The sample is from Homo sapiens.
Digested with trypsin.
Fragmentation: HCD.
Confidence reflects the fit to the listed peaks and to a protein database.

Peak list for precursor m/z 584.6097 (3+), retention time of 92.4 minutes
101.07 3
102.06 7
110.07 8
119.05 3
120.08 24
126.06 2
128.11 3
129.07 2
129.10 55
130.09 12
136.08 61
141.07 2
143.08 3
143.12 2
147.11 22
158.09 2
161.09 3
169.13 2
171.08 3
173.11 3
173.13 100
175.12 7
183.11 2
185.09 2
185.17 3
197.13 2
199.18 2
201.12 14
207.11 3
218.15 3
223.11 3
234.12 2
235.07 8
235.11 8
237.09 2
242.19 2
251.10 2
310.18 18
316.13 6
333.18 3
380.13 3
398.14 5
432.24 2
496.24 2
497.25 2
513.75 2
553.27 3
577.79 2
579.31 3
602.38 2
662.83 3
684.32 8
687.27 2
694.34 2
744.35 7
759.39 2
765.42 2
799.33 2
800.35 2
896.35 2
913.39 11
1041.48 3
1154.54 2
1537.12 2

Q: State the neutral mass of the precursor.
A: Taking the proton mass 1.00728 off the m/z and then multiplying by 3 gives 1750.807 Da.

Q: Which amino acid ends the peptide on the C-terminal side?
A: Lysine (K)

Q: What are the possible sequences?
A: {"SLYSM(ox)IKNDTSGEYK": "99%"}

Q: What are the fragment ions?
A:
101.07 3 ?
102.06 7 imm(E)
110.07 8 ?
119.05 3 ?
120.08 24 ?
126.06 2 ?
128.11 3 ?
129.07 2 ?
129.10 55 y1-H2O
130.09 12 y1-NH3
136.08 61 imm(Y)
141.07 2 ?
143.08 3 ?
143.12 2 ?
147.11 22 y1
158.09 2 ?
161.09 3 ?
169.13 2 ?
171.08 3 ?
173.11 3 ?
173.13 100 a2
175.12 7 ?
183.11 2 b2-H2O
185.09 2 ?
185.17 3 ?
197.13 2 ?
199.18 2 ?
201.12 14 b2
207.11 3 ?
218.15 3 ?
223.11 3 YS-CO internal
234.12 2 ?
235.07 8 SM(ox) internal
235.11 8 ?
237.09 2 ?
242.19 2 IK internal
251.10 2 YS internal
310.18 18 y2
316.13 6 ?
333.18 3 ?
380.13 3 YSM(ox)-H2O internal
398.14 5 YSM(ox) internal
432.24 2 ?
496.24 2 y4
497.25 2 ?
513.75 2 ?
553.27 3 ?
577.79 2 y10²⁺
579.31 3 ?
602.38 2 ?
662.83 3 ?
684.32 8 y6
687.27 2 ?
694.34 2 ?
744.35 7 ?
759.39 2 ?
765.42 2 ?
799.33 2 y7
800.35 2 ?
896.35 2 ?
913.39 11 y8
1041.48 3 y9
1154.54 2 ?
1537.12 2 ?

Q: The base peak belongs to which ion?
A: The signal at m/z 173.13 corresponds to a2, namely the first 2 residues (SL), charge 1+, minus CO.

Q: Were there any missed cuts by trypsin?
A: 1 skipped, after K7.